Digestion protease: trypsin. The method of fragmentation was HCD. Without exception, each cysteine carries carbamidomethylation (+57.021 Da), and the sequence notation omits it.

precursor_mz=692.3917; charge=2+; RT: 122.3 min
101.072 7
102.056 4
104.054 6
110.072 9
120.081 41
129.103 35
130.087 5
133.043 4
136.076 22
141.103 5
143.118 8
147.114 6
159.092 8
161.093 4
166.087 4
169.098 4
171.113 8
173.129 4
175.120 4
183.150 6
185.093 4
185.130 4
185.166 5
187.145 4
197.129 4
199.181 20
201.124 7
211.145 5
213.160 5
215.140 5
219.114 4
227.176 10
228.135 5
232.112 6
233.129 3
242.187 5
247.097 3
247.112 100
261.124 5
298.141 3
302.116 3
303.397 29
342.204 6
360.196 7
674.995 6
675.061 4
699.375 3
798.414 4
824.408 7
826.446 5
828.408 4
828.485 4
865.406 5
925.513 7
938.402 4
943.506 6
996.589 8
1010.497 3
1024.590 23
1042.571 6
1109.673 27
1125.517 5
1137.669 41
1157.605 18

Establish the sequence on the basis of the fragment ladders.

The precursor ion (m/z 692.3917, charge 2+) has a neutral mass of 1382.769 Da.

With water plus a proton (19.018) as the starting point, the y ladder from the C-terminus reads:
y2 247.112: +228.094 = a gap that fits D + L/I, or E + V, or M + P, or N + N (order open)
y3 360.196: +113.084 = L/I
y ion 828.485: +468.289 = residues left unassigned
y ion 943.506: +115.021 = D
y ion 1042.571: +99.065 = V
y ion 1157.605: +115.034 = D
From the final y ion to the full peptide (MH+): 226.17 = a gap consistent with L/I + L/I

b ions in order from the N-terminus, measured from a proton (1.007):
b2 227.176: +226.169 = a gap consistent with L/I + L/I
b3 342.204: +115.028 = D
b ion 826.446: +484.242 = residues left unassigned
b ion 925.513: +99.067 = V
b ion 1024.590: +99.077 = V
b ion 1137.669: +113.079 = L/I
Gap between the last b ion and the whole peptide (MH+, less water): 228.10 = a gap that fits D + L/I, or E + V, or M + P, or N + N (order open)

Between the cleavages of b 826.446 and y 828.485, by the precursor mass: 270.15 = a gap that fits N + R (order open)

What the steps support is [gap 226.169]DVD[gap 270.15]VVL[gap 228.094]; they leave the rest open. L is written for L/I.

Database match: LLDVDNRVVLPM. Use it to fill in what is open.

226.169 = LL (calculated 226.168)
270.15 = NR (calculated 270.144)
228.094 = PM (calculated 228.093)
Peptide mass: 1382.759 Da (calculated).

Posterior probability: 0.99
Peak labels: M immonium (104.054); internal LP-CO (183.150); internal VL-CO (185.166); a2 (199.181); internal LP (211.145); internal VL (213.160); b2 (227.176); y2 (247.112); b3 (342.204); y3 (360.196); b7 (826.446); y7 (828.485); b8 (925.513); y8 (943.506); a9 (996.589); b9 (1024.590); y9 (1042.571); a10 (1109.673); b10 (1137.669); y10 (1157.605)